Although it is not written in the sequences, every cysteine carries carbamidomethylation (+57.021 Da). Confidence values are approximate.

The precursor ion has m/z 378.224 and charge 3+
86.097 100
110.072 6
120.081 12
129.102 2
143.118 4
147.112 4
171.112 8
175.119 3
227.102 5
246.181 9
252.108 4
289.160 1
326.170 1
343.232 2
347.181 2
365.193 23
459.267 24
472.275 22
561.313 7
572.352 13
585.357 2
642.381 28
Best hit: HNIPVLGINR [99%]
Molecular formula: C50H85N17O13 | Explained intensity: 69% | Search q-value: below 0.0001 | Protein match: NAD kinase (nadK, Q88LC3) | Neutral mass: 1131.650 Da | Order taken from the database: H1-N2, P4-V5, G7-I8
Interpreted peaks:
86.10 imm L/I
459.27 y4
365.19 b3
572.35 y5
171.11 internal-LG
561.31 b5
110.07 imm H
143.12 internal-LG-CO
252.11 b2
175.12 y1
347.18 b3-H2O
289.16 y2

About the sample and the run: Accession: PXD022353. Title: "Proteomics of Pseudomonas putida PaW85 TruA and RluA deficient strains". Taxonomy: Pseudomonas putida KT2440. Proteolysis was carried out with trypsin. Spectrometer: LTQ Orbitrap XL.